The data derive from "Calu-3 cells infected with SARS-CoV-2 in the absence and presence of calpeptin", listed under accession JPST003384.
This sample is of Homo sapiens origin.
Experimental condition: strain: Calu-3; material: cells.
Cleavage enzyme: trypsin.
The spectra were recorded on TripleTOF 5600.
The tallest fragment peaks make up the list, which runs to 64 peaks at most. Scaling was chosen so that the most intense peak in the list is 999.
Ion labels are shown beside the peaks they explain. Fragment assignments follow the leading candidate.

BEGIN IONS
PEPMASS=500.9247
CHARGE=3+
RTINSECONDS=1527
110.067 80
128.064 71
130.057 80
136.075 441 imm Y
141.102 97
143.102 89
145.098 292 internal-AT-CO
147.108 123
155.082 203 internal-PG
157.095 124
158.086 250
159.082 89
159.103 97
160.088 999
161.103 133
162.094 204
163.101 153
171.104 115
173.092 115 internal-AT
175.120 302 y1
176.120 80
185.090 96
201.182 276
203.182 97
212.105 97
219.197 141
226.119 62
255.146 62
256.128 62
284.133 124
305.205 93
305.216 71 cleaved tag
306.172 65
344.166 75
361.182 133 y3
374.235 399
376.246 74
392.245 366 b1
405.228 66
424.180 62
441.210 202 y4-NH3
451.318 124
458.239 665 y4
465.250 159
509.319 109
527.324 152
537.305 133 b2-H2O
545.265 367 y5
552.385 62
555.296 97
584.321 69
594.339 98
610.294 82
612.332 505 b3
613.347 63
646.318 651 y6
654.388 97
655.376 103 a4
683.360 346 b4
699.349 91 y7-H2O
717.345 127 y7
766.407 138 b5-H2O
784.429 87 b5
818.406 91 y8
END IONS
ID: (itraq8)-SYGATATSPGER, secure, 99%
Modified residues: an iTRAQ 8-plex tag on the N-terminus
Elemental formula: C56[13C]7H101N18[15N]O23
Calculated monoisotopic mass: 1499.7523 Da
Precursor error: -0.0 ppm
Bonds covered: 9 of 11
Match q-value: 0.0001
Source protein: Adenosine 3'-phospho 5'-phosphosulfate transporter 1 (SLC35B2, Q8TB61)
Position in protein: 137-148
Species: Homo sapiens
Observed mass: 1499.752 Da